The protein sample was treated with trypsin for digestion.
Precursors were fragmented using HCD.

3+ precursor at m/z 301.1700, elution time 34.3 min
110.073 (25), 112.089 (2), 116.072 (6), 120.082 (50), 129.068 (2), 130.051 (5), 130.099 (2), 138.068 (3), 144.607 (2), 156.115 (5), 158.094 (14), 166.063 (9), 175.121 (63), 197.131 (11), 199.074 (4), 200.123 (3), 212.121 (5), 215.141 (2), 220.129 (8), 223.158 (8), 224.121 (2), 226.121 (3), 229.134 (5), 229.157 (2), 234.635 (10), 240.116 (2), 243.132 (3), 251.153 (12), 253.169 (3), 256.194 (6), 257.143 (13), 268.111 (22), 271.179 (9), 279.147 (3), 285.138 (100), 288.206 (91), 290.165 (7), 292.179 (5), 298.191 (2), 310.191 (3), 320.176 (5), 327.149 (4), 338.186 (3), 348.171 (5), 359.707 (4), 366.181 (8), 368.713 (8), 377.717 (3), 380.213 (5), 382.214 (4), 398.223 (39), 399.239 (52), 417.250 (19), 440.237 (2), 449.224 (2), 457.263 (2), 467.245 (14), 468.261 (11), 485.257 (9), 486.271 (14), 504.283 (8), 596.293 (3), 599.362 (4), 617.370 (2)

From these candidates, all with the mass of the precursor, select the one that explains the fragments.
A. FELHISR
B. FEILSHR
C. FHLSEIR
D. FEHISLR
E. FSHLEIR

The answer is C.

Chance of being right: 0.99
Labelled peaks: 110.07 is immonium H; 112.09 is immonium R-NH3; 120.08 is immonium F; 144.61 is y2^2; 158.09 is y1-NH3; 175.12 is y1; 200.12 is y3-H2O^2; 223.16 is internal HL-CO; 243.13 is b4^2; 251.15 is internal HL; 257.14 is a2; 271.18 is y2-NH3; 285.14 is b2; 288.21 is y2; 320.18 is internal HLS-H2O; 338.19 is internal HLS; 368.71 is y6-H2O^2; 377.72 is y6^2; 380.21 is b3-H2O; 398.22 is b3; 399.24 is y3-H2O; 417.25 is y3; 457.26 is a4; 467.25 is b4-H2O; 485.26 is b4; 486.27 is y4-H2O; 504.28 is y4; 596.29 is b5-H2O; 599.36 is y5-H2O; 617.37 is y5